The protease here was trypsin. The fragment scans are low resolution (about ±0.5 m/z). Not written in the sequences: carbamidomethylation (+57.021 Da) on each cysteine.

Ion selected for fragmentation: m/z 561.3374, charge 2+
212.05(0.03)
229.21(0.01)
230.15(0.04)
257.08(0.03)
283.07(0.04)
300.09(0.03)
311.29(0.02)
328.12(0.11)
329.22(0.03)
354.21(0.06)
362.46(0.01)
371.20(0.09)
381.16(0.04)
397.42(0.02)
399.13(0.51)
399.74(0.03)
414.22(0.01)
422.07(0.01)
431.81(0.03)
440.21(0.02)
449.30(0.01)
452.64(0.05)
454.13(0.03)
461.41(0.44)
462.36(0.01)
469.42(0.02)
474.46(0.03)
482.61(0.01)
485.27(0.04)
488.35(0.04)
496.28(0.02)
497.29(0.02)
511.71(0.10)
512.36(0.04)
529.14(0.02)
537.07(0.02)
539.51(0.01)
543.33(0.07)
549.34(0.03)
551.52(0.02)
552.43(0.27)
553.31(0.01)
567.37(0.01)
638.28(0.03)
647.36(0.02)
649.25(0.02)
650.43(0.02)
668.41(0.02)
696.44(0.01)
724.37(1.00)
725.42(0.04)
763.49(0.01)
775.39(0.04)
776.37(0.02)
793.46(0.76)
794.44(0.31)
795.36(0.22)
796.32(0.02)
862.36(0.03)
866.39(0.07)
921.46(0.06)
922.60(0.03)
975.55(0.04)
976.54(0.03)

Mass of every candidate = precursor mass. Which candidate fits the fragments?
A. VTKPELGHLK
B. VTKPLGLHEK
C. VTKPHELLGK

VTKPELGHLK, choice A. Count the b and y ions that match: 15 for A, 10 for B and 9 for C.

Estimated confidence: confident, 99%
Peaks accounted for: 311.29 (b3-H2O), 454.13 (y4), 461.41 (y8²⁺), 511.71 (y9²⁺), 549.34 (y5-H2O), 552.43 (p-H2O²⁺), 775.39 (y7-H2O), 793.46 (y7), 794.44 (y7 13C), 862.36 (b8), 921.46 (y8), 922.60 (y8 13C), 975.55 (b9), 976.54 (b9 13C)